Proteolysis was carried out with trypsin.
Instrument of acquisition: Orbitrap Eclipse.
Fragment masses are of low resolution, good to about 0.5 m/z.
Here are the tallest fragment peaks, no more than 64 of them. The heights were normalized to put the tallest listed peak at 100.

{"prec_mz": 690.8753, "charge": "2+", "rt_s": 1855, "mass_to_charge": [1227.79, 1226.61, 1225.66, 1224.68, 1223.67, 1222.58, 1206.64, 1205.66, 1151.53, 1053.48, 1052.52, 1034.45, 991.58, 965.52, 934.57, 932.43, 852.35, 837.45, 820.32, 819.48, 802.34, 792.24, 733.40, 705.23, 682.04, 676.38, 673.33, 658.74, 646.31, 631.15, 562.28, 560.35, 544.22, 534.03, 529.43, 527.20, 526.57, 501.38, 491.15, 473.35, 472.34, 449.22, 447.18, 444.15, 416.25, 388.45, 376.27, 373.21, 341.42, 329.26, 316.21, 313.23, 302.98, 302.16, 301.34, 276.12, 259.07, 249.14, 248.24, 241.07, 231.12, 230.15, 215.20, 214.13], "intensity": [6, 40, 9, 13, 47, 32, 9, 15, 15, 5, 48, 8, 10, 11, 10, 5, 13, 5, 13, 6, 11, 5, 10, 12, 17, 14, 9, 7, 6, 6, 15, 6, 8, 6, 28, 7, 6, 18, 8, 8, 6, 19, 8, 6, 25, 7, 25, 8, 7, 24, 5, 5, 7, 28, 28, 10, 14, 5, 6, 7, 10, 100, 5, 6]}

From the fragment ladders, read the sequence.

Precursor m/z = 690.8753, charge = 2+, neutral mass = 1379.736 Da.

y-ion series, C-terminus onward, starting at 19.018 (water plus a proton):
y2 276.12: +257.10 = a gap that may be A + W, or C(+57.02) + P, or E + Q, or R + T (this step gives no order)
y4 447.18: +171.06 = a gap that may be G + N (this step gives no order)
y? 705.23: +258.05 = a gap consistent with E + E
y? 852.35: +147.12 = F
y? 965.52: +113.17 = L/I
y? 1052.52: +87.00 = S
Last y -> MH+ (whole peptide): 328.22 = V with the terminal +229.16

With a proton (1.007) as the starting point, the b ladder from the N-terminus reads:
b1 329.26: +328.25 = V with the terminal +229.16
b2 416.25: +86.99 = S
b3 529.43: +113.18 = L/I
b4 676.38: +146.95 = F
b5 733.40: +57.02 = G
b6 820.32: +86.92 = S
b7 934.57: +114.25 = N
b8 991.58: +57.01 = G
b10 1206.64: +215.06 = a gap that may be N + T, or Q + S (this step gives no order)
Interval from the last b ion to the full peptide (MH+ less H2O): 156.09 = R

From b 991.58, y 276.12 and the neutral mass: 114.05 = N
From b 1206.64, y 276.12 and the neutral mass: 101.01 = T

Matched peptide: (+229.16)-VSLFGSNGNTR. Calculated mass: 1379.736 Da. The masses do not tell L from I, so that choice is not read from the ladders.

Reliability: 99%
What each peak is: 276.12 y2, 447.18 y4, 705.23 y7, 852.35 y8, 965.52 y9, 1052.52 y10, 329.26 b1, 416.25 b2, 529.43 b3, 676.38 b4, 733.40 b5, 820.32 b6, 934.57 b7, 991.58 b8, 1206.64 b10, 259.07 y2-NH3, 373.21 y3-NH3, 544.22 y5-NH3, 1034.45 y10-H2O, 301.34 a1, 501.38 a3, 682.04 parent-H2O^2+, 1053.48 y10 M+1